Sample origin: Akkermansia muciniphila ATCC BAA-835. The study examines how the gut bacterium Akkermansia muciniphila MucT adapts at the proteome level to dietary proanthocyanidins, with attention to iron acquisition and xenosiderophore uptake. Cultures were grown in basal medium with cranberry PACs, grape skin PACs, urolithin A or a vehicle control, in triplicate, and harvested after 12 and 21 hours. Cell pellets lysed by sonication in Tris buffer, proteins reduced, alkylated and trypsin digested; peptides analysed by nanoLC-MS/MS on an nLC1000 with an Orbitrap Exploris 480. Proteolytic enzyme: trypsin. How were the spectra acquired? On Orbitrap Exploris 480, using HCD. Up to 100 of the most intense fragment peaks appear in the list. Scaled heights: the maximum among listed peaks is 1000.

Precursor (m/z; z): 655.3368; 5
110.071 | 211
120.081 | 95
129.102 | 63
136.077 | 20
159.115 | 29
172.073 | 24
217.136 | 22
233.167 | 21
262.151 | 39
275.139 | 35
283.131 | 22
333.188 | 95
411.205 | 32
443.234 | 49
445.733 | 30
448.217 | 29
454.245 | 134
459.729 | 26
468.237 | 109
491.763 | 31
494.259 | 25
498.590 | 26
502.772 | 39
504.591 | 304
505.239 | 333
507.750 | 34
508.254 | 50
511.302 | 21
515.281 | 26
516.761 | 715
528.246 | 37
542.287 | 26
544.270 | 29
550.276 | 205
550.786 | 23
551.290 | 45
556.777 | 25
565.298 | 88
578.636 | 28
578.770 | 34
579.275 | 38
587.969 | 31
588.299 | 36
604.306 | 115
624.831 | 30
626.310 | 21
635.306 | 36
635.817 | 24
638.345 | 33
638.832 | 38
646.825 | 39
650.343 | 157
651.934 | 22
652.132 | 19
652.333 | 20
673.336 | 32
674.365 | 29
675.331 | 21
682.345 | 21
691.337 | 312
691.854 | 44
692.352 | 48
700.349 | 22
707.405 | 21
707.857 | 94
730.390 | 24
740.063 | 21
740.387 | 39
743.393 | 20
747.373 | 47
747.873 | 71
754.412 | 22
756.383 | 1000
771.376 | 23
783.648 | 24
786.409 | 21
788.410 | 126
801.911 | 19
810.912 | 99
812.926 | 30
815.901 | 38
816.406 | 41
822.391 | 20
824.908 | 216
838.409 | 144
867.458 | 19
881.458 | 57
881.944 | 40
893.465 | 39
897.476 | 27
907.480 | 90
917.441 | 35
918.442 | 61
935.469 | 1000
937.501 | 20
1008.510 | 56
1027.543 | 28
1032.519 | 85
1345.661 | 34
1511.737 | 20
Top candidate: AAEDRDLFHTLIEHIPDSIYFKNRESR
Match probability: 0.99
Precursor error: +3.1 ppm; Explained intensity: 39%; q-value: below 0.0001; Protein: Putative PAS/PAC sensor protein (Amuc_1516, B2ULF0); Residues: 144-170; Residues whose order the peaks leave open: A1-L7, S18-I19, Y20-E25, S26-R27
What each peak is:
y2: 262.151
y8++: 550.276
y10++: 650.343
y11++: 707.857
y13++: 812.926
y13+++: 542.287
y18+++: 740.063
b7: 771.376
b8: 918.442
b9++: 528.246
b10++: 578.770
b11++: 635.306
b12++: 691.854
b13: 1511.737
b13++: 756.383
b13+++: 504.591
b14++: 824.908
b15++: 881.458
b15+++: 587.969
b11-H2O++: 626.310
b13-H2O++: 747.373
b13-NH3++: 747.873
b14-H2O++: 815.901
b14-NH3++: 816.406
p-NH3^5: 651.934
immonium H: 110.071
immonium F: 120.081
immonium Y: 136.077
b10++ isotope: 579.275
b15+++ isotope: 588.299
p-NH3^5 isotope: 652.132
p-NH3^5 2nd isotope: 652.333
b12++ isotope: 692.352
Probably co-isolated: FILHYNFPPFSVGDTGR [z=3] - y3 333.188, y4 448.217, y5 505.239, b4 511.302, y6 604.306, b5 674.365, y7 691.337, b6 788.410, y8 838.409